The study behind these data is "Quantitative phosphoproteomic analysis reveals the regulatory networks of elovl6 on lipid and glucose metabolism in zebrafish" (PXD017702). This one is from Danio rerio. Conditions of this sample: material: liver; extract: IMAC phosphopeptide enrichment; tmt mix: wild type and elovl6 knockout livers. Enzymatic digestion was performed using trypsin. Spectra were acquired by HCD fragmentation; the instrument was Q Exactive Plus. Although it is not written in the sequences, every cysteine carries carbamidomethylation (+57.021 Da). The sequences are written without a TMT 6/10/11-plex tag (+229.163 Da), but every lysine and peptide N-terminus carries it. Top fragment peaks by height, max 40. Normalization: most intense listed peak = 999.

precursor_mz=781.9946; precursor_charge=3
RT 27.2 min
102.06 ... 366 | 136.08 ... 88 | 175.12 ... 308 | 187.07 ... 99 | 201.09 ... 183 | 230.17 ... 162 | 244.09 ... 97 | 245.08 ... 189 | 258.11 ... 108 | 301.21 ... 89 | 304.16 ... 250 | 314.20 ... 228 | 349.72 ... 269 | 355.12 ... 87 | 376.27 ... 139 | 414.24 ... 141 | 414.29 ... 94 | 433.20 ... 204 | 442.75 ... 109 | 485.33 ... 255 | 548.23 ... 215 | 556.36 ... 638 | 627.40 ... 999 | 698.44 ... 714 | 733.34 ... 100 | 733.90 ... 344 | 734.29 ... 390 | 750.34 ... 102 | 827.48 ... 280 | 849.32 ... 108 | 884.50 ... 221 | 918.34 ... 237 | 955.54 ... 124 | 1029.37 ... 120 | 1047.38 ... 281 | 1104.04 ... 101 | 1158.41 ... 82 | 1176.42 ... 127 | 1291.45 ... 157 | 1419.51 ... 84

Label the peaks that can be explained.
175.12 y1
304.16 y2
433.20 y3
548.23 y4
734.29 y6
849.32 y7
301.21 b1
414.29 b2
485.33 b3
556.36 b4
627.40 b5
698.44 b6
827.48 b7
884.50 b8
955.54 b9
918.34 y8-H3PO4
1047.38 y9-H3PO4
1176.42 y10-H3PO4
1291.45 y11-H3PO4
1419.51 y13-H3PO4
187.07 internal EG
201.09 internal AE
244.09 internal GAD
245.08 internal DE
258.11 internal AEG
102.06 imm. E
230.17 whole tag

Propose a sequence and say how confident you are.
ALAAAAEGADEES[Phospho]DGEDEER
Estimated confidence: very strong, 99%

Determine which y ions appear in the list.
y1, y2, y3, y4, y6 and y7.

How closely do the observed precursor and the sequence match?
The computed m/z is 781.9936; the error is therefore +1.3 ppm.